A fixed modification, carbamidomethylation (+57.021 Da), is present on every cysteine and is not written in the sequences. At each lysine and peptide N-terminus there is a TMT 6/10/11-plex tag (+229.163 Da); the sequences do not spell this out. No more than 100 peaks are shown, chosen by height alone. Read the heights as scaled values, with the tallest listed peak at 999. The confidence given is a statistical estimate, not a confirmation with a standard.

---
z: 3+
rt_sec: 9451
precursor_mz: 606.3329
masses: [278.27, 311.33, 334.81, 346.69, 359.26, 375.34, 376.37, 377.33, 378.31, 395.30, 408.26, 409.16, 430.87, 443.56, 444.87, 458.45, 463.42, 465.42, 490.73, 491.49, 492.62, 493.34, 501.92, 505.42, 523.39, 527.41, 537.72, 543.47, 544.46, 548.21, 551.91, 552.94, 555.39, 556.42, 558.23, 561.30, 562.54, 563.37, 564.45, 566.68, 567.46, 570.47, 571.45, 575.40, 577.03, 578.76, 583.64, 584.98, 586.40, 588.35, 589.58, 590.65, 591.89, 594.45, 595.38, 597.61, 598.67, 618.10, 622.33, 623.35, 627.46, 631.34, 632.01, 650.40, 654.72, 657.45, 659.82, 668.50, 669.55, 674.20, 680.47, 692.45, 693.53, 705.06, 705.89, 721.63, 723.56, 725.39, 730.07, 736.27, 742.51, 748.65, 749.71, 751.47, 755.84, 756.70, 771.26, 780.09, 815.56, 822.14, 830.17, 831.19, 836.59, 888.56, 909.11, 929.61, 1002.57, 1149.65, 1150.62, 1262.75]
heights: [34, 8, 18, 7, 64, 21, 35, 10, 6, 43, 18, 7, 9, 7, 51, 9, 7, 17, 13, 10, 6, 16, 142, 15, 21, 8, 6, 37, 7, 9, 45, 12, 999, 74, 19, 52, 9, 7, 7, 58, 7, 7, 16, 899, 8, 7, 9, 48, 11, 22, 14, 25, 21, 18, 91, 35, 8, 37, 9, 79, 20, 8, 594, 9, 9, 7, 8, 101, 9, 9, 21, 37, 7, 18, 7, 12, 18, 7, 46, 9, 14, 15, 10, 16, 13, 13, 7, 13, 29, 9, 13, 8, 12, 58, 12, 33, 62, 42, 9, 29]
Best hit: YSDPPVNFLPVPSR
Chance of being right: 0.99
PTMs: only the fixed ones | Elemental formula: C82[13C]4H130N19[15N]O23 | Monoisotopic mass: 1815.9722 Da | Precursor mass error: +2.6 ppm | Matched intensity: 72% | Cleavages seen: 8 of 13 | Protein: Putative ATP-dependent RNA helicase DHX57 (DHX57, Q6P158) | Location: 432-445 | Protein's organism: Homo sapiens
Peak identities: 359.26 y3, 555.39 y5, 278.27 y5++, 668.50 y6, 815.56 y7, 929.61 y8, 595.38 b3, 692.45 b4, 888.56 b6, 1002.57 b7, 501.92 b7++, 1149.65 b8, 575.40 b8++, 1262.75 b9, 632.01 b9++, 680.47 b10++, 730.07 b11++, 556.42 y5 M+1, 669.55 y6 M+1, 693.53 b4 M+1, 1150.62 b8 M+1

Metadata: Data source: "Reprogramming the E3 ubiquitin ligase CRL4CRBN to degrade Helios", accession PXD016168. The specimen is from Homo sapiens. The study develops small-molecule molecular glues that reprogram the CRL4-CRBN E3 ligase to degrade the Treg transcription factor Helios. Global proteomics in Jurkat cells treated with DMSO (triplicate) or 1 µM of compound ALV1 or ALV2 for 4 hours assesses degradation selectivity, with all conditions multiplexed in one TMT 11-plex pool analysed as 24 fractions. Conditions of this sample: run type: fraction series; strain: Jurkat; material: cells; health: T-cell acute lymphoblastic leukemia cell line; time: 4 hours; tmt channels: vehicle (DMSO) x3, ALV1 1 µM, ALV2 1 µM; fraction: 14. Proteins were cut into peptides with trypsin. MS2 spectra: CID, acquired on Orbitrap Fusion Lumos. Expect fragment mass errors of up to 0.5 m/z.